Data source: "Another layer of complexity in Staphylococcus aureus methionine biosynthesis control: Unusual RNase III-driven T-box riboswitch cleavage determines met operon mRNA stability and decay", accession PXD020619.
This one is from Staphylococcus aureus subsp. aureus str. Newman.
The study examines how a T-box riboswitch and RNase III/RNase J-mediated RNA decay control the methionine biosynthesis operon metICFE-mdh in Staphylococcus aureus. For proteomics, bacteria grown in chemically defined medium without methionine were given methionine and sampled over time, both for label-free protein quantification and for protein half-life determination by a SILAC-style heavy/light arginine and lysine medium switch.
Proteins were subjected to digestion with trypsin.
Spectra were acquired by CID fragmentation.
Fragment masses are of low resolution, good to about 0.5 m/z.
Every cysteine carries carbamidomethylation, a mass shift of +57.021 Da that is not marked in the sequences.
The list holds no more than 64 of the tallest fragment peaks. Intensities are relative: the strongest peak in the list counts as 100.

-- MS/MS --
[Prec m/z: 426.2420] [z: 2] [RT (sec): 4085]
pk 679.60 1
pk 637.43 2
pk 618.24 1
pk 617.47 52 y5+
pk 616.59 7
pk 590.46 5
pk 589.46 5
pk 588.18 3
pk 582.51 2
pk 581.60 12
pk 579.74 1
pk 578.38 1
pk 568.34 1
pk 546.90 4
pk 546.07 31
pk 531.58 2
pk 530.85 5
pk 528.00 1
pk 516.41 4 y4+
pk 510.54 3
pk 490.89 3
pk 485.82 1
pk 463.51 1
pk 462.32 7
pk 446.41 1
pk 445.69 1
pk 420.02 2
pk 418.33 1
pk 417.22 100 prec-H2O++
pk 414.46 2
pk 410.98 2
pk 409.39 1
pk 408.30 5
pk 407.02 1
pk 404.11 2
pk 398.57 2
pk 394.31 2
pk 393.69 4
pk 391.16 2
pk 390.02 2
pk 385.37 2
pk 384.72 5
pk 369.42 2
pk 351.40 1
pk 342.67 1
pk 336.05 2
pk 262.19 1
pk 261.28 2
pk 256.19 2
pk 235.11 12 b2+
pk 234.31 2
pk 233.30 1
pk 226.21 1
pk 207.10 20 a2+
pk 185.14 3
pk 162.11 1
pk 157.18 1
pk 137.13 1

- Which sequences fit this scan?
  1. SFTFITK[+8.0142], probability 0.90